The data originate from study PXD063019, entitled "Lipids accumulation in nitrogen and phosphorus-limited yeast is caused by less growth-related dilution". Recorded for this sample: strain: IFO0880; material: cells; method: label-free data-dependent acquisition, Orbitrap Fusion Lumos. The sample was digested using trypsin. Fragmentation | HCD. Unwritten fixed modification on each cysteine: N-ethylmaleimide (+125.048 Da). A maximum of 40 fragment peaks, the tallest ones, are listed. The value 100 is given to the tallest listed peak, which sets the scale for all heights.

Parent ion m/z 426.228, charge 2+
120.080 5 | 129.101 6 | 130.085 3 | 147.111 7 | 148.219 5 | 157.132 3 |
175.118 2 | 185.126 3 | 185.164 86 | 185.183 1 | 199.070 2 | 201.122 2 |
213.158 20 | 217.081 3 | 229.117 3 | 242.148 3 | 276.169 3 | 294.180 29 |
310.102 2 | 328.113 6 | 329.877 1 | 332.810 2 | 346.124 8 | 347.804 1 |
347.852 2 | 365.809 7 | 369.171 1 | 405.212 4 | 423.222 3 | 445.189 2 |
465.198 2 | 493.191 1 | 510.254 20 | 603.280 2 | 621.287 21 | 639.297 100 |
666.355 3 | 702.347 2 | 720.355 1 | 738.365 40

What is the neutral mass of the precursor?
With 1.00728 as the proton mass, (m/z − 1.00728) × 2 = 850.441 Da.

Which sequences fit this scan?
LVESEFK
Estimated confidence: firm, 99%
Other contenders: none

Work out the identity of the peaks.
639.30 (y5+), 185.16 (a2+), 738.37 (y6+), 294.18 (y2+), 621.29 (y5-H2O+), 510.25 (y4+), 213.16 (b2+), 346.12 (ESE internal), 147.11 (y1+), 129.10 (y1-H2O+), 328.11 (ESE-H2O internal), 120.08 (imm F), 405.21 (y3-H2O+), 130.09 (y1-NH3+), 423.22 (y3+), 276.17 (y2-H2O+), 229.12 (VE internal), 217.08 (ES internal), 199.07 (ES-H2O internal), 445.19 (VESE internal), 201.12 (VE-CO internal), 720.36 (y6-H2O+), 493.19 (ESEF internal)

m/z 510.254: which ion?
m/z 510.254 is labelled y4+, which refers to the last 4 residues (SEFK), charge 1+.

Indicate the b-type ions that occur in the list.
b2.

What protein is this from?
Vacuolar import and degradation protein (Rt10032_c07g3092, A0A511KGN4, Rhodotorula toruloides), residues 736 to 742 (other genes whose proteins hold it: 2).

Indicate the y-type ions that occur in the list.
y1, y2, y3, y4, y5 and y6.